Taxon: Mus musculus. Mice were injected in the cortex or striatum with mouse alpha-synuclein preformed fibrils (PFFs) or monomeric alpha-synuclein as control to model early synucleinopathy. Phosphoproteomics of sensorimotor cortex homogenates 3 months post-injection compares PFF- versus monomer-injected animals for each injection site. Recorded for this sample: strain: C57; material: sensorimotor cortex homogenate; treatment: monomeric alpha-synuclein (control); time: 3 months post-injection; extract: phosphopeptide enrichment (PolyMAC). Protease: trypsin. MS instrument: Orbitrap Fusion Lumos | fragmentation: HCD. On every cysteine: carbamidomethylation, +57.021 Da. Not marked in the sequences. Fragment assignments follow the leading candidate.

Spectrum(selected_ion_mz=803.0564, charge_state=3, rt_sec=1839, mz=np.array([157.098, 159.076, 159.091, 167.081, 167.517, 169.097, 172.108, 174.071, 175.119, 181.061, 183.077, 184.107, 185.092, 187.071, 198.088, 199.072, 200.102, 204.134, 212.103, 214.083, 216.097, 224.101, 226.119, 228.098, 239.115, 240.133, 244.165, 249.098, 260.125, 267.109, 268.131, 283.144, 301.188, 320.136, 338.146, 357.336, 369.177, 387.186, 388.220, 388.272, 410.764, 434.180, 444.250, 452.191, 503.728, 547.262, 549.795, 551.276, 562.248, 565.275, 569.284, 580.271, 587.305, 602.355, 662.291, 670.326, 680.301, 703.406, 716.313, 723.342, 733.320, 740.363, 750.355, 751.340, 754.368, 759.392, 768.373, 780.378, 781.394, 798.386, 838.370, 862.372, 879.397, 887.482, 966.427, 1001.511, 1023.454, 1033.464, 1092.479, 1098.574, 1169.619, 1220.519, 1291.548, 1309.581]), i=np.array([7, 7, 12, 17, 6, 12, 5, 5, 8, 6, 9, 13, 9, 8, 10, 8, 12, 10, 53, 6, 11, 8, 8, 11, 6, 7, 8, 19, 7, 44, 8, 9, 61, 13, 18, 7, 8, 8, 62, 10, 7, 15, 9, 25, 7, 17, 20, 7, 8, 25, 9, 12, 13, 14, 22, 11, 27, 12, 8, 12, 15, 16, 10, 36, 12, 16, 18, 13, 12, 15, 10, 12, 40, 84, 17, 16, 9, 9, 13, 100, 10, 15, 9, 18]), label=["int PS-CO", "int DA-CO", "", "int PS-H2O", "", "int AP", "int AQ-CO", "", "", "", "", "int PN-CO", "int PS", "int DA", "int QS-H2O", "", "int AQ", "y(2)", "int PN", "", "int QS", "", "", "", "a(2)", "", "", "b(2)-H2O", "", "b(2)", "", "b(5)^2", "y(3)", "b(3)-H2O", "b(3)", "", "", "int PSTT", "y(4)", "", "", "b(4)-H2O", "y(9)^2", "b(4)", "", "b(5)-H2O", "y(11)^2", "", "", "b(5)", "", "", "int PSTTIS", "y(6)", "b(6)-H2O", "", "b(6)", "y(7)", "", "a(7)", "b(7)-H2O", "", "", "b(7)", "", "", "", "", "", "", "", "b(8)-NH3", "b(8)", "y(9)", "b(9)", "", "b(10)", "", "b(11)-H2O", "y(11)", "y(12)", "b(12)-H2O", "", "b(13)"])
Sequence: EHANIDAQSGSQAPNPSTTISPGK (prob. 99%)
Calculated monoisotopic mass: 2406.1411 Da | Precursor mass error: +2.6 ppm | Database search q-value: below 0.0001 | Source protein: NAD-dependent protein deacetylase sirtuin-2 (Sirt2, Q8VDQ8) | Protein positions: 348-371 | Neutral mass: 2406.147 Da